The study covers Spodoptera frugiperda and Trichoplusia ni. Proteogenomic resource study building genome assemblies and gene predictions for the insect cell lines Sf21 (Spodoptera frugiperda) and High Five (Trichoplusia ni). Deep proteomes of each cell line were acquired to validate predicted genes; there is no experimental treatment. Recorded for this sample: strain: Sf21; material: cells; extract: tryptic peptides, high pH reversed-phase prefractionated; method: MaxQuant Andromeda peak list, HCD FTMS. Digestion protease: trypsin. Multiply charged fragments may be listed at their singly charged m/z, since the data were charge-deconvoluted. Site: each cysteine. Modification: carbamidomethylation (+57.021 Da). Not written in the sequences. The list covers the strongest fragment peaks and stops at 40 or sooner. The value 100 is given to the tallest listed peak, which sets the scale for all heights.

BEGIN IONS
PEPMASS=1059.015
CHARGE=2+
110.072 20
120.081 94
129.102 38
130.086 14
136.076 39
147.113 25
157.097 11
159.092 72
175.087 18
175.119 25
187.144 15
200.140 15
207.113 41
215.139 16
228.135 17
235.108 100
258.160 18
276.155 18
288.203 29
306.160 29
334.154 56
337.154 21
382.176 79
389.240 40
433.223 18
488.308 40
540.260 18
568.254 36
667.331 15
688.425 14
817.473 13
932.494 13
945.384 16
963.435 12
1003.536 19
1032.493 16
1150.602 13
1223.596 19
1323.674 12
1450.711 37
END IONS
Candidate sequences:
* AYFWVANDFADETVVLEK, secure
Modified residues: none | Chemical formula: C100H141N21O30 | Monoisotopic mass: 2116.0153 Da | Share of listed intensity explained: 76%
Annotation: 235.108 = b2, 120.081 = imm. F, 382.176 = b3, 159.092 = imm. W, 334.154 = internal FW, 207.113 = a2, 488.308 = y4, 389.240 = y3, 136.076 = imm. Y, 129.102 = y1-H2O, 1450.711 = y13, 568.254 = b4, 306.160 = internal FW-CO, 147.113 = y1, 1003.536 = y9, 433.223 = internal FWV, 276.155 = y2, 540.260 = a4, 667.331 = b5, 688.425 = y6, 130.086 = y1-NH3, 932.494 = y8, 1150.602 = y10, 817.473 = y7